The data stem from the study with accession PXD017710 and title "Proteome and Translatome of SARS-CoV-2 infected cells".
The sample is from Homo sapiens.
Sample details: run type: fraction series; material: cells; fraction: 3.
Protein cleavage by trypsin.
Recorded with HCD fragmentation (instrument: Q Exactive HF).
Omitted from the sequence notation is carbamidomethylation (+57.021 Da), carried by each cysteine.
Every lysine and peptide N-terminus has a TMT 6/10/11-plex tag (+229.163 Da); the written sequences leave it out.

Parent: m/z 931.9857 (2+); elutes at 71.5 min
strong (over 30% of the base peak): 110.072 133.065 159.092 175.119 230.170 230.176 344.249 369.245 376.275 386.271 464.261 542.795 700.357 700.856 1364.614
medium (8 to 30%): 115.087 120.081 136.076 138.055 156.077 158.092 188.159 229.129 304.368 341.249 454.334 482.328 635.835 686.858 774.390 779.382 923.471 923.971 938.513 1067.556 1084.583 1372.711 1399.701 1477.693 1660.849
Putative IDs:
1. RLPTEEEWEFAAR, probability 0.99
Mods: only the fixed ones
Calculated mass: 1861.9526 Da
Precursor error: +2.3 ppm
Species: Homo sapiens
Neutral mass: 1861.957 Da
Stretches of unproven order: P3-E7, F10-A12
Fragment matches: imm(F) 120.081, y1-17 158.092, imm(W) 159.092, y1 175.119, y2-17 229.129, whole tag 230.170, b1 386.271, y4 464.261, b2-17 482.328, b7^2 542.795, b8^2 635.835, b9^2 700.357, b9^2 13C 700.856, y6 779.382, parent-17^2 923.471, parent-17^2 13C 923.971, b6-17 938.513, b7-17 1067.556, b7 1084.583, y11 1364.614, b9 1399.701, y12 1477.693